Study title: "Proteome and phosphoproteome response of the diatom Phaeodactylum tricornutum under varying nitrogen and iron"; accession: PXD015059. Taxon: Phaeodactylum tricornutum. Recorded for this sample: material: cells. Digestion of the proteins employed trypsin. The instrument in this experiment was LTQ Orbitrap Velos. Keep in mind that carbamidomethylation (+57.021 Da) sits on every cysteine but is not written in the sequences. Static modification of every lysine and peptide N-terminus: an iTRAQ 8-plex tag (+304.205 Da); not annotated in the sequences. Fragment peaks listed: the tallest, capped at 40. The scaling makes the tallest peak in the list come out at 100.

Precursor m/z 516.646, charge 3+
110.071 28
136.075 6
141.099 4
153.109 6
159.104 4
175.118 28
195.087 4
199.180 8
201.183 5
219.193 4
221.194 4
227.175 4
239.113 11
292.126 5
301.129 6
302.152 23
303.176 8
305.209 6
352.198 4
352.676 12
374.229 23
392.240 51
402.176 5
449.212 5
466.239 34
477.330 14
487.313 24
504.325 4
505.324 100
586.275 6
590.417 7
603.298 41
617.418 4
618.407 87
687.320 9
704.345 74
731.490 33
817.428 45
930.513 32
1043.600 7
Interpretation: SIILITHYQR (secure)
Modifications: only the fixed ones
Matched intensity: 92%
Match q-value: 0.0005
Residues whose order the peaks leave open: none
Peak identities:
110.071 28 immonium H
136.075 6 immonium Y
141.099 4 ?
153.109 6 ?
159.104 4 ?
175.118 28 y1
195.087 4 ?
199.180 8 internal-II-CO
201.183 5 ?
219.193 4 ?
221.194 4 ?
227.175 4 internal-II
239.113 11 internal-TH
292.126 5 internal-YQ
301.129 6 internal-HY
302.152 23 y4²⁺
303.176 8 y2
305.209 6 intact tag
352.198 4 internal-ITH
352.676 12 y5²⁺
374.229 23 ?
392.240 51 b1
402.176 5 internal-THY
449.212 5 y3-NH3
466.239 34 y3
477.330 14 a2
487.313 24 b2-H2O
504.325 4 ?
505.324 100 b2
586.275 6 y4-NH3
590.417 7 a3
603.298 41 y4
617.418 4 ?
618.407 87 b3
687.320 9 y5-NH3
704.345 74 y5
731.490 33 b4
817.428 45 y6
930.513 32 y7
1043.600 7 y8